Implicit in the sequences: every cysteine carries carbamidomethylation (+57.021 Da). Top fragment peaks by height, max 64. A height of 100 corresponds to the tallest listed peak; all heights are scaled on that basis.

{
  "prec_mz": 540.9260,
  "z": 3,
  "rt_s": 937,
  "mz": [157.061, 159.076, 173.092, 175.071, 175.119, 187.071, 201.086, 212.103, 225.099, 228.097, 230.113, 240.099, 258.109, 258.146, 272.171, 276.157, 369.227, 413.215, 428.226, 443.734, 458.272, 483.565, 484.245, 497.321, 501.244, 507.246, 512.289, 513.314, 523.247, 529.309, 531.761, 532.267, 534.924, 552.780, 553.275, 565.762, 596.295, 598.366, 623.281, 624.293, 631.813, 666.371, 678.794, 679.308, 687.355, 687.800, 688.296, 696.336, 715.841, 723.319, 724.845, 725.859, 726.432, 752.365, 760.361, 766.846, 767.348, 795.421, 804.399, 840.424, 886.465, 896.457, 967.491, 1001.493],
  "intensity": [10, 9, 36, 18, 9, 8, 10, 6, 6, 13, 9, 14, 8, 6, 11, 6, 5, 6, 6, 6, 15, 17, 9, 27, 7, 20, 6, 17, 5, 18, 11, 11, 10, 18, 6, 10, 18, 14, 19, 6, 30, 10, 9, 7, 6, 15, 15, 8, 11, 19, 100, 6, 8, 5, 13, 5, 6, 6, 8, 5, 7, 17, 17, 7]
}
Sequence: TAGEASHATEHASVPR (confidence 99%)
Modified residues: none | Elemental formula: C66H105N23O25 | Share of listed intensity explained: 59% | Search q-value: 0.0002 | From protein: Golgin subfamily A member 5 (Golga5, G3I1H4) | Position in protein: 90-105 | Taxon: Cricetulus griseus | Stretches of unproven order: S13-V14
What each peak is: 159.08 = int AS, 173.09 = b2, 175.12 = y1, 187.07 = int GE, 201.09 = int EA, 212.10 = b3-H2O, 225.10 = int SH, 230.11 = b3, 240.10 = int AGE-H2O, 258.11 = int AGE, 258.15 = int ASV, 272.17 = y2, 458.27 = y4, 483.57 = y14+++, 484.25 = y9++, 507.25 = y15+++, 512.29 = y5-NH3, 529.31 = y5, 534.92 = prec-H2O+++, 552.78 = y10++, 596.30 = y11++, 631.81 = y12++, 666.37 = y6, 696.34 = y13++, 715.84 = y14-H2O++, 724.85 = y14++, 760.36 = y15++, 795.42 = y7, 896.46 = y8, 967.49 = y9

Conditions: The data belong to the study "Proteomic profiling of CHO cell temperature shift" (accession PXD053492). The sample under study is from Cricetulus griseus. Sample conditions: strain: CHO-K1 (monoclonal antibody producing); material: cells; medium: SFM-II; treatment: 37 °C (no shift). Cleavage enzyme: trypsin. Tandem mass spectra were obtained on Orbitrap Eclipse by means of HCD fragmentation.